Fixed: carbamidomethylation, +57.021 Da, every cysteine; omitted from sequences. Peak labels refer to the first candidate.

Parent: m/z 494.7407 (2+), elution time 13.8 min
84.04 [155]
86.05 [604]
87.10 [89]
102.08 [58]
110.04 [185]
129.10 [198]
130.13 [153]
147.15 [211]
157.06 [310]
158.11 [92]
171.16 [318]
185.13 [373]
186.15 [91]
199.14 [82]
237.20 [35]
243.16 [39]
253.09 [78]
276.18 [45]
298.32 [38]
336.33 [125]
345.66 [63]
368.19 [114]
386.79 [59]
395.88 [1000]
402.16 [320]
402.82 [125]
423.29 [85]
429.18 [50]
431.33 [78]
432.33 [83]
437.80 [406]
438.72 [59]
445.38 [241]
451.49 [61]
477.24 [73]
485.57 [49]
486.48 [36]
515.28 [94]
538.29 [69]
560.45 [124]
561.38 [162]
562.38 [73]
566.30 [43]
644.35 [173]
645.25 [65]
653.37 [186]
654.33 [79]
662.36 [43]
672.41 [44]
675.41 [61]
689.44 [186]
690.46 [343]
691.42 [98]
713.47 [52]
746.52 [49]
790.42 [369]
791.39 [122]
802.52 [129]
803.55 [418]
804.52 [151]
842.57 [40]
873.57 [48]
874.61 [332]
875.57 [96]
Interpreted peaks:
147.15: y1
276.18: y2
423.29: y3
653.37: y5
790.42: y6
395.88: y6++
445.38: y7++
199.14: b2
336.33: b3
451.49: b4
566.30: b5
713.47: b6
842.57: b7
129.10: y1-H2O
171.16: a2
110.04: H immonium
654.33: y5 M+1
791.39: y6 M+1
Peptide call: VVHDDFEK (prob. 99%)
PTMs: none
Formula: C44H65N11O15
Calculated monoisotopic mass: 987.4662 Da
Precursor mass error: +0.7 ppm
Matched intensity: 35%
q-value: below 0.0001
Protein: Transmembrane protein (TGME49_258730, A0A125YGK6)
Location: 102-109
Organism: Toxoplasma gondii
Observed mass: 987.467 Da

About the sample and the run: The sample analysed here came from Toxoplasma gondii. Enzymatic digestion was performed using trypsin. MS/MS acquired on Orbitrap Eclipse. Expect fragment mass errors of up to 0.5 m/z.